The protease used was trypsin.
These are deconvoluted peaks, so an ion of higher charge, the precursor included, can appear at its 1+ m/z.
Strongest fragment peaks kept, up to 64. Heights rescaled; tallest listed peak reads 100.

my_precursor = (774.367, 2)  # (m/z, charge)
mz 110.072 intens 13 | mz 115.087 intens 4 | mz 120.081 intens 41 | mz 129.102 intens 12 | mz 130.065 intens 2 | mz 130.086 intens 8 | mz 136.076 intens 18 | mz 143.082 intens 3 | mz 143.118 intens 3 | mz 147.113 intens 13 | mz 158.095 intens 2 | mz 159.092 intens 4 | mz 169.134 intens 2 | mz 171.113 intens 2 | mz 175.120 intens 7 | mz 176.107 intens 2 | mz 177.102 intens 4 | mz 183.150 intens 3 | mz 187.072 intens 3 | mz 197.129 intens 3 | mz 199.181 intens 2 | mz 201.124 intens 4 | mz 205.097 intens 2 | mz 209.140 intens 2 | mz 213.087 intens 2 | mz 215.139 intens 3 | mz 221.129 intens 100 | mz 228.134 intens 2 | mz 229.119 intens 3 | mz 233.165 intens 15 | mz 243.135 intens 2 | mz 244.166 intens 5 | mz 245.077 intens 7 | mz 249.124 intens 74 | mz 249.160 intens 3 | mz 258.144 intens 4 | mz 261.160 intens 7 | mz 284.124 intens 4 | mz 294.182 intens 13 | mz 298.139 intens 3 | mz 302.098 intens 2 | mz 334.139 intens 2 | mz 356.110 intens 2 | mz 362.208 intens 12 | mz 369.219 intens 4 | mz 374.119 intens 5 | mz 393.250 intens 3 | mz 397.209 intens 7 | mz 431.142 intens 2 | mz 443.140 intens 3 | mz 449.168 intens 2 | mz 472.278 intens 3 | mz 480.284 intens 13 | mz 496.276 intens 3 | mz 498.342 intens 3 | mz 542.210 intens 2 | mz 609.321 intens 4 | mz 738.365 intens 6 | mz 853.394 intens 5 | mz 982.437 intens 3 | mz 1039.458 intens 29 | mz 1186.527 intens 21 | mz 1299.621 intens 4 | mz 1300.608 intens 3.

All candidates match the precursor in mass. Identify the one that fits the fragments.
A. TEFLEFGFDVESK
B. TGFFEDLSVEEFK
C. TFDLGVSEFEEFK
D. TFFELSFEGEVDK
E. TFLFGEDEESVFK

TFLFGEDEESVFK, candidate E. Ion types: b and y; matched: 1 for A, 3 for B, 4 for C, 3 for D and 13 for E.

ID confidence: 99%
Marked peaks:
120.081  immonium F
129.102  y1-H2O
130.086  y1-NH3
147.113  y1
177.102  int(FG-CO)
187.072  int(GE)
205.097  int(FG)
221.129  a2
233.165  int(FL-CO)
245.077  int(ED)
249.124  b2
261.160  int(FL)
294.182  y2
302.098  int(GED)
334.139  int(FGE)
356.110  int(EDE-H2O)
362.208  b3
374.119  int(EDE)
393.250  y3
431.142  int(GEDE)
449.168  int(FGED)
480.284  y4
609.321  y5
738.365  y6
853.394  y7
982.437  y8
1039.458  y9
1186.527  y10
1299.621  y11